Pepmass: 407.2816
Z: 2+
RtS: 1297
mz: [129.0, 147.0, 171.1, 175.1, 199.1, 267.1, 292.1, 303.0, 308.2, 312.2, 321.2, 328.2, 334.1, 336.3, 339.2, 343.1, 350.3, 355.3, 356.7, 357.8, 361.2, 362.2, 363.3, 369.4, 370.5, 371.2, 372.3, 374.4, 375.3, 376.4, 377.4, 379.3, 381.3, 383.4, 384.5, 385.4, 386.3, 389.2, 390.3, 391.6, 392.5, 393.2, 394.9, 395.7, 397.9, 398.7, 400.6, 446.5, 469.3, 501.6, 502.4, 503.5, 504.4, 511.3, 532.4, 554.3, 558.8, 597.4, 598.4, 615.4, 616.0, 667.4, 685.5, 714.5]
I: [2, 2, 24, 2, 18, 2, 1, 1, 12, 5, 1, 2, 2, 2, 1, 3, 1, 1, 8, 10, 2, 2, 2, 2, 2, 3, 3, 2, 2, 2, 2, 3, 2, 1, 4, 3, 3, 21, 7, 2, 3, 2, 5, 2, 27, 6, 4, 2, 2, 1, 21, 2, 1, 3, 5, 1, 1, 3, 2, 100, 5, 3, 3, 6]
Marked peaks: 171.1 (a2+); 199.1 (b2+); 308.2 (y5++); 312.2 (b3+); 357.8 (y6++); 371.2 (y3-H2O+); 372.3 (y3-NH3+); 389.2 (y3+); 390.3 (y3+ M+1); 502.4 (y4+); 503.5 (y4+ M+1); 597.4 (y5-H2O+); 615.4 (y5+); 667.4 (b6+); 714.5 (y6+)
Proposed sequence: VVILNKK, probability 0.99
Modified residues: none; Calculated mass: 812.5484 Da; Error: +0.3 ppm; Matched intensity: 62%; Bonds covered: 5 of 6; Species: Staphylococcus aureus; Neutral mass: 812.549 Da

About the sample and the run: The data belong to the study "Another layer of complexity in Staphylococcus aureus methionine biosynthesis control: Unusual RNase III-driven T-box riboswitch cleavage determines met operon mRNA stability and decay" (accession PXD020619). The specimen is from Staphylococcus aureus subsp. aureus str. Newman. The study examines how a T-box riboswitch and RNase III/RNase J-mediated RNA decay control the methionine biosynthesis operon metICFE-mdh in Staphylococcus aureus. For proteomics, bacteria grown in chemically defined medium without methionine were given methionine and sampled over time, both for label-free protein quantification and for protein half-life determination by a SILAC-style heavy/light arginine and lysine medium switch. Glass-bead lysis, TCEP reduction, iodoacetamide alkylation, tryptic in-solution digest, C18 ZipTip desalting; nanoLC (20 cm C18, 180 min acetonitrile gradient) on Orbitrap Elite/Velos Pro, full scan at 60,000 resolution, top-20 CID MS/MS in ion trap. Digestion enzyme: trypsin. Fragmented by CID. Expect fragment mass errors of up to 0.5 m/z.